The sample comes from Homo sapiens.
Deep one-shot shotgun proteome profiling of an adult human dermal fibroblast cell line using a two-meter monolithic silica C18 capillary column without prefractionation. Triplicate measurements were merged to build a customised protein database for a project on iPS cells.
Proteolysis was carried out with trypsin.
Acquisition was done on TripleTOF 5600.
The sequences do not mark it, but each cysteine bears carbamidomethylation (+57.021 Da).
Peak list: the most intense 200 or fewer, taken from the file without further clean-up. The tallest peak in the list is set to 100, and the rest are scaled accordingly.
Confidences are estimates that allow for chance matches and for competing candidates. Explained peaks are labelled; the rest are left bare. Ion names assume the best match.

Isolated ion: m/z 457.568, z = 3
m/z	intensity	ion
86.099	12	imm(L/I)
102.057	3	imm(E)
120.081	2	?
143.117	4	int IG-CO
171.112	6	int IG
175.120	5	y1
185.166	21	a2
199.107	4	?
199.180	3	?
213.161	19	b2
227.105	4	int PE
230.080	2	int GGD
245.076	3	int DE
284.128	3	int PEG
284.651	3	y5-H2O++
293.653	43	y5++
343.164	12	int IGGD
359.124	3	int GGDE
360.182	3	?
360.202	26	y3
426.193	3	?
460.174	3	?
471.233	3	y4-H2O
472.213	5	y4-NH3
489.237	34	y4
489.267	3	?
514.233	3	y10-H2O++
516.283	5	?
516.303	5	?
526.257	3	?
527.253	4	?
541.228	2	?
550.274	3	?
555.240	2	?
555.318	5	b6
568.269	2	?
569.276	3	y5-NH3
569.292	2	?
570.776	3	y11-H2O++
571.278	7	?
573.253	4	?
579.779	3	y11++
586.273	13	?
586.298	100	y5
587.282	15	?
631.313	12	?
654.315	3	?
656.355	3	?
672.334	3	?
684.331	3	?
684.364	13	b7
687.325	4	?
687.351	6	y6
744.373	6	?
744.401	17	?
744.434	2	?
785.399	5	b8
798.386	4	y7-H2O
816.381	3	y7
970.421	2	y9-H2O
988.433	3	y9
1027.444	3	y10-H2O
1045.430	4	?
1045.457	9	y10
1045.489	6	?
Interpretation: VLIGGDETPEGQR, 99%
Modified residues: none | Chemical formula: C57H95N17O22 | Theoretical neutral mass: 1369.6838 Da | Share of listed intensity explained: 71% | Bonds covered: 9 of 12 | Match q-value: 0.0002 | Source protein: UDP-glucose 6-dehydrogenase (UGDH, O60701) | Position in protein: 178-190 | Stretches of unproven order: V1-L2, G5-D6, G11-Q12